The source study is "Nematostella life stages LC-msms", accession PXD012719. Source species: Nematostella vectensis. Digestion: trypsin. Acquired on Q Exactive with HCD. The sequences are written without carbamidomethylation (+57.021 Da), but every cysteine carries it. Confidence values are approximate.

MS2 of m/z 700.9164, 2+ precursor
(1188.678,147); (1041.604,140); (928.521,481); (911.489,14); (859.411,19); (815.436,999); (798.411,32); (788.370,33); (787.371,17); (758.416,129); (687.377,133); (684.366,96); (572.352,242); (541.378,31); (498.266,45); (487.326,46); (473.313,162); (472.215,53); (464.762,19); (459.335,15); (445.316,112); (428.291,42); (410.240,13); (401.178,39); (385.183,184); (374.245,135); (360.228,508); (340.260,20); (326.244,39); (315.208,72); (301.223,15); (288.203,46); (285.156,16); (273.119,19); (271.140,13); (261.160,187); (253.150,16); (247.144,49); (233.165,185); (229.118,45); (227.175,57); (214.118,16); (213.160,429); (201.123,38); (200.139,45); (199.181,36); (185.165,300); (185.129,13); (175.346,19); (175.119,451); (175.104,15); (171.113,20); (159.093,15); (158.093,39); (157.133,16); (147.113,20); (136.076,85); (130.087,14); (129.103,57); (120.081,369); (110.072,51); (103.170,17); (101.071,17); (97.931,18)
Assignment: LVFLLGADGQVLR
Confidence: confident, 99%
Chemical formula: C65H109N17O17
Calculated mass: 1399.8187 Da
Mass error: -0.3 ppm
Cleavages seen: 9 of 12
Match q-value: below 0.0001
Protein's organism: Nematostella vectensis
Order taken from the database: L1-V2, G9-V11
Marked peaks:
101.071 imm(Q)
120.081 imm(F)
158.093 y1-NH3
171.113 int. LG
175.119 y1
185.165 a2
199.181 int. LL-CO
213.160 b2
227.175 int. LL
233.165 int. FL-CO
247.144 int. VF
261.160 int. FL
285.156 int. GQV
288.203 y2
360.228 b3
374.245 int. FLL
445.316 a4
464.762 y9++
473.313 b4
572.352 y5
687.377 y6
758.416 y7
798.411 y8-NH3
815.436 y8
911.489 y9-NH3
928.521 y9
1041.604 y10
1188.678 y11